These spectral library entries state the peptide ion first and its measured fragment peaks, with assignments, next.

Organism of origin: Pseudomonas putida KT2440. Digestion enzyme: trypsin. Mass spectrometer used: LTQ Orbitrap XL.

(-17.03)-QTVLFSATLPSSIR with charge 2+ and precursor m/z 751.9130
120.081[0.127] immonium F
175.119[0.095] y(1)
294.144[0.159] b(3)-H2O
312.155[0.203] b(3)
397.244[0.417] a(4)
425.239[0.878] b(4)
559.319[0.982] y(5)
572.306[0.256] b(5)
672.401[0.215] y(6)
773.451[0.415] y(7)
844.483[0.380] y(8)
931.518[1.000] y(9)
1078.590[0.401] y(10)
Probability: 99%